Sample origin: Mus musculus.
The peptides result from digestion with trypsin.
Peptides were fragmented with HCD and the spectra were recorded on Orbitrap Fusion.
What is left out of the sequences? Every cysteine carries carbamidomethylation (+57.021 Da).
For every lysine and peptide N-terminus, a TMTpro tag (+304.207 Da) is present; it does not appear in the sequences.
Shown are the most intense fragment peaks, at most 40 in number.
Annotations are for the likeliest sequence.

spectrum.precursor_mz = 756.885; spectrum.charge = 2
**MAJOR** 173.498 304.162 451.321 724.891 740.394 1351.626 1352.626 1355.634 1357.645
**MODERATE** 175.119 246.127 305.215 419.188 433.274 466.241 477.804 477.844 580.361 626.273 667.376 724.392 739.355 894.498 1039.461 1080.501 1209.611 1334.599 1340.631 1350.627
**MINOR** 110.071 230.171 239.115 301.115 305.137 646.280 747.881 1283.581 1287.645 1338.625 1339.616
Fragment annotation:
175.119 y1 +R
304.162 y2 +E
419.188 y3 +D
1080.501 y9
433.274 b1 +Q
667.376 b3 +FS
894.498 b5 +VQ
1209.611 b8 +AED
747.881 precursor-H2O^2
305.215 tag ion
Potential peptides:
1. QFSVQAEDER (confidence 99%)
Chemical formula: C58[13C]7H102N16[15N]2O23 | Intensity explained: 27% | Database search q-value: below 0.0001 | From protein: E3 ubiquitin-protein ligase TRIP12 (Trip12, G5E870) | Location: 1398-1407 | Order taken from the database: F2-S3, V4-Q5, A6-E7